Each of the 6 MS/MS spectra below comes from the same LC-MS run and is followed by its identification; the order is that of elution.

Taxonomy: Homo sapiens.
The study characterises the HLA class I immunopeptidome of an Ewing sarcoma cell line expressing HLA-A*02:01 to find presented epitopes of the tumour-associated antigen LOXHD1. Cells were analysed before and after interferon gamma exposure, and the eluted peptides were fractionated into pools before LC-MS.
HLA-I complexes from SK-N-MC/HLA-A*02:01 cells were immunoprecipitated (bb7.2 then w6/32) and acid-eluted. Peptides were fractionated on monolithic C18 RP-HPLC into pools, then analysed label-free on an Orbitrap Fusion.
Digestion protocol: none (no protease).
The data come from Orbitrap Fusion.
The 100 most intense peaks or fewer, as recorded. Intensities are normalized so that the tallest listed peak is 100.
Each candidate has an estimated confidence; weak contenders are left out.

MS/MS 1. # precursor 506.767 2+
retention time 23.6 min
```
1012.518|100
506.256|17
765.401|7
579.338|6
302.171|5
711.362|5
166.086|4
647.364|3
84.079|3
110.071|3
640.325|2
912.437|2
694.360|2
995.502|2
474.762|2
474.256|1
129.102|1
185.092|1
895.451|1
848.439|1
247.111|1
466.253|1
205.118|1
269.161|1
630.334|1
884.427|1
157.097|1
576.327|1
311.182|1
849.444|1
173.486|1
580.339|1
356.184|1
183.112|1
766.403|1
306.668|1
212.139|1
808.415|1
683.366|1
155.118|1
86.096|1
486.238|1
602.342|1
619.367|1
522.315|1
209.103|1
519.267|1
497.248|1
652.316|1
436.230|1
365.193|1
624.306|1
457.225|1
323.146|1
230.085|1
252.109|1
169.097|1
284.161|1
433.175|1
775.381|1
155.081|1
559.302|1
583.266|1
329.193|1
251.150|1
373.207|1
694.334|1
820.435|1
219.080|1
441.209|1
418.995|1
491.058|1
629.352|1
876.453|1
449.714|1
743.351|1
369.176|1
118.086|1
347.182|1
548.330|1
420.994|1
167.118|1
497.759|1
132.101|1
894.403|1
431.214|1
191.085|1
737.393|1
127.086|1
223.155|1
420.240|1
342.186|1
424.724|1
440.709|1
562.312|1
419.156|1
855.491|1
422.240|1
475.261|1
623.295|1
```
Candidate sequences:
1. KM[Oxidation]LNHAPSV: probable
Modified residues: oxidation on M2; Matched intensity: 14%; Source protein: Histone deacetylase 3 (HDAC3, O15379); Measured neutral mass: 1011.519 Da
Annotated peaks: 86.096 (L/I immonium), 110.071 (H immonium), 118.086 (y1), 205.118 (y2), 212.139 (b2-CH4SO), 284.161 (y3-H2O), 302.171 (y3), 347.182 (b6-H2O(2+)), 356.184 (b6(2+)), 373.207 (y4), 486.238 (b4-NH3), 497.759 (prec-H2O(2+)), 576.327 (b5-CH4SO), 623.295 (b5-NH3), 624.306 (y6), 640.325 (b5), 647.364 (b6-CH4SO), 683.366 (a6), 694.334 (b6-NH3), 711.362 (b6), 737.393 (y7), 808.415 (b7), 820.435 (y8-CH4SO), 884.427 (y8), 895.451 (b8)
Likely co-fragmented peptide: VM[Oxidation]ADGPRHL [z=2] - 132.101 (y1), 247.111 (b2), 269.161 (y2), 433.175 (b4), 522.315 (y4), 579.338 (y5), 694.360 (y6), 743.351 (b7), 765.401 (y7), 912.437 (y8)

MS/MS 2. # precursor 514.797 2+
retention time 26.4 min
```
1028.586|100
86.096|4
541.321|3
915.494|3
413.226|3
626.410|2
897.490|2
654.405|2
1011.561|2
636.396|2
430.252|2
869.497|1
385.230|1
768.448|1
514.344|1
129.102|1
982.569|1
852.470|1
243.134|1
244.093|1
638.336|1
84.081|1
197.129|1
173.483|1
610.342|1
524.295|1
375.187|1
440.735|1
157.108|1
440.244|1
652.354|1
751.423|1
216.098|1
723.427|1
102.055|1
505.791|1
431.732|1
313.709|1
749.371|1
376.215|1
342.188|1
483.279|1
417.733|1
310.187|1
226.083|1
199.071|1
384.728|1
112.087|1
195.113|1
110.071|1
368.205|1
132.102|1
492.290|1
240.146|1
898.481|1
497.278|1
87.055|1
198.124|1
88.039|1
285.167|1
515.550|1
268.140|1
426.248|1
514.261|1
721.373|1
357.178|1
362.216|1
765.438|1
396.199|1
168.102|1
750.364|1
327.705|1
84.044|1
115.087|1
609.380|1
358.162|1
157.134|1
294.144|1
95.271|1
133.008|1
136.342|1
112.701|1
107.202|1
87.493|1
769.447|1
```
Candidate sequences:
1. RQGAKINEI: probable
Modified residues: none; Matched intensity: 84%; Source protein: Poly(rC)-binding protein 2 (PCBP2, Q15366); Measured neutral mass: 1027.579 Da
Annotated peaks: 84.044 (E-H2O immonium), 84.081 (K-NH3 immonium), 86.096 (L/I immonium), 87.055 (N immonium), 102.055 (E immonium), 112.087 (R-NH3 immonium), 132.102 (y1), 243.134 (y2-H2O), 268.140 (b2-NH3), 285.167 (b2), 327.705 (b6(2+)), 342.188 (b3), 357.178 (y3-H2O), 358.162 (y3-NH3), 375.187 (y3), 376.215 (b7-NH3(2+)), 384.728 (b7(2+)), 385.230 (a4), 396.199 (b4-NH3), 413.226 (b4), 440.244 (b8-H2O(2+)), 440.735 (b8-NH3(2+)), 505.791 (prec-H2O(2+)), 524.295 (b5-NH3), 541.321 (b5), 626.410 (a6), 636.396 (b6-H2O), 654.405 (b6), 751.423 (b7-NH3), 768.448 (b7), 769.447 (b7 iso1), 869.497 (a8), 897.490 (b8), 1028.586 (prec)

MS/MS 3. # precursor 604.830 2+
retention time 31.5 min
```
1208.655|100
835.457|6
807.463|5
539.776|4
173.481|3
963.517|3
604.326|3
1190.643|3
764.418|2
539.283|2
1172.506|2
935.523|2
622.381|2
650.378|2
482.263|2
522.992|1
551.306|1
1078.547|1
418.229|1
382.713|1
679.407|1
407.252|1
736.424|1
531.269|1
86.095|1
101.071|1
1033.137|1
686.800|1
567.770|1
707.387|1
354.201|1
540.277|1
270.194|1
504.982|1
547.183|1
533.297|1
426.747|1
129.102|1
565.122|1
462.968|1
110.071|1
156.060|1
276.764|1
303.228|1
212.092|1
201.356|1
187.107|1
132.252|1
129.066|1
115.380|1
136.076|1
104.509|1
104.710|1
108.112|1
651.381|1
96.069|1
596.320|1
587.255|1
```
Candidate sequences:
1. RLHGSVGGAQNL: probable
Modified residues: none; Matched intensity: 81%; Source protein: Proline-, glutamic acid- and leucine-rich protein 1 (PELP1, Q8IZL8); Measured neutral mass: 1207.645 Da
Annotated peaks: 86.095 (L/I immonium), 101.071 (Q immonium), 110.071 (H immonium), 270.194 (b2), 354.201 (b7(2+)), 382.713 (b8(2+)), 407.252 (b3), 418.229 (b9(2+)), 482.263 (b10(2+)), 533.297 (b5-H2O), 539.283 (b11(2+)), 551.306 (b5), 596.320 (prec-NH3(2+)), 622.381 (a6), 650.378 (b6), 651.381 (b6 iso1), 736.424 (a8), 764.418 (b8), 807.463 (a9), 835.457 (b9), 935.523 (a10), 963.517 (b10), 1208.655 (prec)

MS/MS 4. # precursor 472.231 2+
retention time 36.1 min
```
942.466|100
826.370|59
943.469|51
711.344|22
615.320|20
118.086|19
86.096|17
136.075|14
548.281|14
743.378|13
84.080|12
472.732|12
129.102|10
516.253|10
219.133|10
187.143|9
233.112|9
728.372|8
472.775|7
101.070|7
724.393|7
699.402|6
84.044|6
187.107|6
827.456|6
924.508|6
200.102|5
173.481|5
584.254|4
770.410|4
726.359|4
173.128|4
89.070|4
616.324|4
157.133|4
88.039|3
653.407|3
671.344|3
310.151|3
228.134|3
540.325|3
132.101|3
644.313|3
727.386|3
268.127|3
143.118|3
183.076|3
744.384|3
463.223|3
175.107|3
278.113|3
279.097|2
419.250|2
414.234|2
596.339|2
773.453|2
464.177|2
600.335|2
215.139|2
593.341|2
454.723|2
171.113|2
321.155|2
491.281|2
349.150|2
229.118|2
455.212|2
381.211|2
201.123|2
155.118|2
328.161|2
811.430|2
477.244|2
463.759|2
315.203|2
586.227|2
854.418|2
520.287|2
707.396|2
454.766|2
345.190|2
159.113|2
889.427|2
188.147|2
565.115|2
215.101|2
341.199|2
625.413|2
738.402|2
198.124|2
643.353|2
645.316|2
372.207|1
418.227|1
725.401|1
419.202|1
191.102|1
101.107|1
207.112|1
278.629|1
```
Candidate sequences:
1. KAYGGAYDV: probable
Modified residues: none; Matched intensity: 27%; Source protein: Propionyl-CoA carboxylase beta chain, mitochondrial (PCCB, P05166); Measured neutral mass: 942.447 Da
Annotated peaks: 84.080 (K-NH3 immonium), 88.039 (D immonium), 101.107 (a1), 118.086 (y1), 136.075 (Y immonium), 215.101 (y2-H2O), 233.112 (y2), 278.113 (internal YGG), 345.190 (b3-H2O), 349.150 (internal AYGG), 463.223 (prec-H2O(2+)), 477.244 (b5), 520.287 (a6), 548.281 (b6), 711.344 (b7), 826.370 (b8)

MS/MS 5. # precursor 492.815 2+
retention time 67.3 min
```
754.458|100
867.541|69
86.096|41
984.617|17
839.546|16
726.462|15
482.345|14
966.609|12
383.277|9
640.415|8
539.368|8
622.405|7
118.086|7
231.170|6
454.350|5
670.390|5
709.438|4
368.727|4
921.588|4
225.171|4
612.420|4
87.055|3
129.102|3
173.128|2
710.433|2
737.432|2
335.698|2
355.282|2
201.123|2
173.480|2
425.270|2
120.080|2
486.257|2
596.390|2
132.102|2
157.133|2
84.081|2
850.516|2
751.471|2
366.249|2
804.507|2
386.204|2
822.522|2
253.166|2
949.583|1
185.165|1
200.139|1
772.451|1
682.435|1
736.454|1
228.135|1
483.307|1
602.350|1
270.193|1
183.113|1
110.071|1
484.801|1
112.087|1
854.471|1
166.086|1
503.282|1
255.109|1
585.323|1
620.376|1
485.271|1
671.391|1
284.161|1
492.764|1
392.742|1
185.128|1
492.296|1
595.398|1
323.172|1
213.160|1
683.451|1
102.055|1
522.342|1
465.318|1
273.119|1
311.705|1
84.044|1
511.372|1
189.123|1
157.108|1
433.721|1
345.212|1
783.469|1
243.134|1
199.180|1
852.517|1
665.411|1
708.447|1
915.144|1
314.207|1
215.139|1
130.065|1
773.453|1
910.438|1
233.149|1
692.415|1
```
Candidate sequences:
1. RILVGTNLV: secure
Modified residues: none; Matched intensity: 80%; Source protein: Vacuolar protein sorting-associated protein 35 (VPS35, Q96QK1); Measured neutral mass: 983.615 Da
Annotated peaks: 86.096 (L/I immonium), 87.055 (N immonium), 112.087 (R-NH3 immonium), 118.086 (y1), 200.139 (internal NL-CO), 213.160 (y2-H2O), 228.135 (internal NL), 231.170 (y2), 253.166 (b2-NH3), 255.109 (internal GTN-H2O), 270.193 (b2), 273.119 (internal GTN), 311.705 (b6-H2O(2+)), 345.212 (y3), 355.282 (a3), 366.249 (b3-NH3), 368.727 (b7-H2O(2+)), 383.277 (b3), 386.204 (internal GTNL), 425.270 (b8-H2O(2+)), 454.350 (a4), 465.318 (b4-NH3), 482.345 (b4), 485.271 (y5-H2O), 486.257 (y5-NH3), 503.282 (y5), 511.372 (a5), 522.342 (b5-NH3), 539.368 (b5), 585.323 (y6-NH3), 602.350 (y6), 612.420 (a6), 622.405 (b6-H2O), 640.415 (b6), 726.462 (a7), 736.454 (b7-H2O), 737.432 (b7-NH3), 754.458 (b7), 839.546 (a8), 850.516 (b8-NH3), 867.541 (b8), 984.617 (prec)

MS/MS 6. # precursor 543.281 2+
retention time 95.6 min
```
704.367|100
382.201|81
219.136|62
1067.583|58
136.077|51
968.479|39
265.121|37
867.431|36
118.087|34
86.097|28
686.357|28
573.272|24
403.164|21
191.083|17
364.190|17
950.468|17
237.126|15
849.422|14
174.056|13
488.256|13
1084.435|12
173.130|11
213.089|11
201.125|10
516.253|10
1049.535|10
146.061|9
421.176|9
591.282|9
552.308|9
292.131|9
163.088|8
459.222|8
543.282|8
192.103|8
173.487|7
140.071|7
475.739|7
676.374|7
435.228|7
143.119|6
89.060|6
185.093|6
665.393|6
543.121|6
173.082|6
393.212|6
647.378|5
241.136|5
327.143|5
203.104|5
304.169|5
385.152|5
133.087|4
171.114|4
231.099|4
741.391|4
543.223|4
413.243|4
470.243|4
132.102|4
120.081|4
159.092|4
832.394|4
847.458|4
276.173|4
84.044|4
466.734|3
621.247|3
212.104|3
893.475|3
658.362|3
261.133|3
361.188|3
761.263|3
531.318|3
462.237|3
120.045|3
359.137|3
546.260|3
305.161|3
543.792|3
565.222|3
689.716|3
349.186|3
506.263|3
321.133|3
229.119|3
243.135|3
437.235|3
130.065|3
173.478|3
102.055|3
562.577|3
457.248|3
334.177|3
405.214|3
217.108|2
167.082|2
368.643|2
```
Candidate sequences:
1. YQELGIYTV: secure
Modified residues: none; Matched intensity: 65%; Source protein: Unconventional myosin-Ih (MYO1H, Q8N1T3); Measured neutral mass: 1084.547 Da
Annotated peaks: 84.044 (E-H2O immonium), 86.097 (L/I immonium), 102.055 (E immonium), 118.087 (y1), 136.077 (Y immonium), 143.119 (internal LG-CO), 171.114 (internal LG), 201.125 (y2-H2O), 219.136 (y2), 237.126 (internal YT-CO), 243.135 (internal EL), 265.121 (internal YT), 292.131 (b2), 334.177 (internal GIY), 364.190 (y3-H2O), 382.201 (y3), 403.164 (b3-H2O), 413.243 (internal ELGI), 421.176 (b3), 435.228 (internal GIYT), 516.253 (b4-H2O), 543.282 (prec(2+)), 552.308 (y5), 573.272 (b5-H2O), 591.282 (b5), 647.378 (y6-H2O), 665.393 (y6), 676.374 (a6), 686.357 (b6-H2O), 704.367 (b6), 849.422 (b7-H2O), 867.431 (b7), 950.468 (b8-H2O), 968.479 (b8)